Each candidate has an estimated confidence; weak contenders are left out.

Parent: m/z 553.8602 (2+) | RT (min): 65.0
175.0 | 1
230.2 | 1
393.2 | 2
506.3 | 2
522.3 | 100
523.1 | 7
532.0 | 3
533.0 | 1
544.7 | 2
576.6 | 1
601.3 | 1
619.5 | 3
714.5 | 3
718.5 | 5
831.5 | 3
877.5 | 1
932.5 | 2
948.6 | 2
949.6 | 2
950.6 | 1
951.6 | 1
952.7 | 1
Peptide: [TMT6plex]-YLLVLTR, 90%
Formula: C50[13C]4H92N11[15N]O12
Bond coverage: 6 of 6
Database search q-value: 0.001
Labelled peaks: b1 393.2 | b2 506.3 | prec-H2O^2+ 544.7 | b3 619.5 | y6 714.5 | b4 718.5 | b5 831.5 | b6 932.5

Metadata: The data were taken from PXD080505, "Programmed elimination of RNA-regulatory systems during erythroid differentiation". The study covers Homo sapiens and Mus musculus. The study asks how the CTLH (GID) ubiquitin ligase complex, directed by YPEL5, eliminates RNA-regulatory proteins during late erythropoiesis. These runs are the 12 basic reversed-phase fractions of one TMT-multiplexed proteomics experiment on sorted blood reticulocytes, apparently comparing mice deficient in UBE2H or MAEA (CTLH pathway components) with controls. The sample: material: sorted blood reticulocytes; method: TMT multiplexed, SPS-MS3 with FAIMS; fraction: BPRP fraction 12. Enzyme: trypsin. For these spectra the fragmentation method was CID. Expect fragment mass errors of up to 0.5 m/z.